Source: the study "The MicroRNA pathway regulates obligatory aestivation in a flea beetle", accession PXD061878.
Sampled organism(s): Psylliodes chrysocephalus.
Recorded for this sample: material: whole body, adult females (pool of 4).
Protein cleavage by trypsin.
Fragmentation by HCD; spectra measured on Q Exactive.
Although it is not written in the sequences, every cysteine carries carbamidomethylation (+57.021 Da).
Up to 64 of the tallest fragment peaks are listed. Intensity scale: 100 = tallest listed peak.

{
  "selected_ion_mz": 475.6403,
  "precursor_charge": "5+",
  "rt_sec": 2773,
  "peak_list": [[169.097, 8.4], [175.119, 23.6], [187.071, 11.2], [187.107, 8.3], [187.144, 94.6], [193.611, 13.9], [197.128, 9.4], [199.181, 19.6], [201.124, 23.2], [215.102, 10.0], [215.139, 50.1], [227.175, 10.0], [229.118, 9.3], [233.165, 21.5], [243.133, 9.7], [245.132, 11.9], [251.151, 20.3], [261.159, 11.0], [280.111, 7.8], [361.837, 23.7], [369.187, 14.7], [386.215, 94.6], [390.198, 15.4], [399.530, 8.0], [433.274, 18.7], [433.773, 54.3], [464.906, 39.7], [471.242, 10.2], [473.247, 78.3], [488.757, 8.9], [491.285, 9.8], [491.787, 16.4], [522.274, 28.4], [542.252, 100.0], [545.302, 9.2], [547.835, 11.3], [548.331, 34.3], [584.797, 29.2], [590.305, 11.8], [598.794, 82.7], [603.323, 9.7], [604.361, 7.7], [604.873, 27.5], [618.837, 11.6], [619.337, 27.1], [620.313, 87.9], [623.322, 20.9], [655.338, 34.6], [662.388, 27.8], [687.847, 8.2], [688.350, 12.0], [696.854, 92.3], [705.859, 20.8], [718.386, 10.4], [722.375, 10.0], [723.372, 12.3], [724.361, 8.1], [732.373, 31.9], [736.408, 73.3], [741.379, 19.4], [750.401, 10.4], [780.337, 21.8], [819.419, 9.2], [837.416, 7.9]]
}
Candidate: HLHTLDHNDIITALCFSPNR, 0.99
PTMs: only the fixed ones | Error: +0.1 ppm | Bond coverage: 12 of 19 | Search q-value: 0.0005 | Protein match: Small ribosomal subunit protein RACK1 (PSYICH_LOCUS9786, A0A9P0D1D7) | Residues: 226-245 | Organism: Psylliodes chrysocephalus | Precursor neutral mass: 2373.165 Da | Order taken from the database: H1-L2, H3-T4, L5-D9, P18-N19
Peak identities:
* 175.12 = y1
* 386.22 = y3
* 193.61 = y3++
* 473.25 = y4
* 620.31 = y5
* 780.34 = y6
* 251.15 = b2
* 245.13 = b4++
* 542.25 = b9++
* 361.84 = b9+++
* 598.79 = b10++
* 399.53 = b10+++
* 655.34 = b11++
* 705.86 = b12++
* 741.38 = b13++
* 369.19 = y3-NH3
* 471.24 = b4-H2O
* 696.85 = b12-H2O++
* 732.37 = b13-H2O++
* 187.14 = internal-TL-CO
* 197.13 = internal-TL-H2O
* 199.18 = internal-II-CO
* 201.12 = internal-LD-CO
* 215.14 = internal-TL
* 227.18 = internal-II
* 229.12 = internal-LD